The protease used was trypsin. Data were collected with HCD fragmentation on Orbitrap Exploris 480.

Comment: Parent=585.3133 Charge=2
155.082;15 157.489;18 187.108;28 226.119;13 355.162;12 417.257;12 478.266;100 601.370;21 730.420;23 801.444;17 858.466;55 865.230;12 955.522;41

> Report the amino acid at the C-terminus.
Arginine, written R.

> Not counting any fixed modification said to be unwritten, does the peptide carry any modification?
Negative.

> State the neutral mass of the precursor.
1168.612 Da, the result of (m/z minus 1.00728) times 2.

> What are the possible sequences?
  DVPGAEALLER [0.99]

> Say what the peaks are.
601.37,y(5)+
730.42,y(6)+
801.44,y(7)+
858.47,y(8)+
955.52,y(9)+
478.27,y(9)++
187.11,a(2)+
155.08,int(PG)
226.12,int(PGA)
355.16,int(PGAE)

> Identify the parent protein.
Spectrin alpha chain (BV898_12494, A0A1W0WDM2, Hypsibius exemplaris), residues 156 to 166.

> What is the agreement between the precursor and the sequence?
Using the theoretical m/z of 585.3117, one obtains an error of +2.8 ppm.

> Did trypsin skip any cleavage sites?
Missed sites: 0.

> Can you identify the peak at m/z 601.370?
At m/z 601.370 the ion is y(5)+, which denotes the last 5 residues (ALLER), charge 1+.